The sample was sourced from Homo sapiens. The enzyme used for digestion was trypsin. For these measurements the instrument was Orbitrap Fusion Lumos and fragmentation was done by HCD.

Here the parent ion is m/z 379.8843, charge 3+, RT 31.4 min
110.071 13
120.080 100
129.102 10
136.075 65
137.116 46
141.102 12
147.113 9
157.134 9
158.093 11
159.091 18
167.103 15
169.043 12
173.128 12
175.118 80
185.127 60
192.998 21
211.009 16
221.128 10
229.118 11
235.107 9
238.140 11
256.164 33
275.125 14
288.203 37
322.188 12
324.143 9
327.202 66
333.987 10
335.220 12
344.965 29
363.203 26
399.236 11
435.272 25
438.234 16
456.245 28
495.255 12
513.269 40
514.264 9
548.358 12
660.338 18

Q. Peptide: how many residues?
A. It has 10 residues.

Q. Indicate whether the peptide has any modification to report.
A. The answer is yes: a heavy SILAC label on K2 and a heavy SILAC label on R10.

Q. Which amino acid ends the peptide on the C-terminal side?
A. R = arginine.

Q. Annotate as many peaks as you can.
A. [(185.127, "y1 +R(+10.01)"), (256.164, "y2 +A"), (327.202, "y3 +A"), (456.245, "y4 +E"), (513.269, "y5 +G"), (660.338, "y6 +F"), (438.234, "y4-H2O"), (495.255, "y5-H2O"), (120.080, "imm F")]

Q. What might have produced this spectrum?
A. LK(+8.01)IDFGEAAR(+10.01)
Probability: 99%
Could also be: none

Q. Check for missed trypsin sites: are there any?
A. No missed sites.

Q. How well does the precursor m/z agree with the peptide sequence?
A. Computed m/z 379.8842, giving +0.2 ppm error.

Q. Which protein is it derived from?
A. Guanine nucleotide-binding protein G(i) subunit alpha-3 (GNAI3, P08754), residues 91 to 100.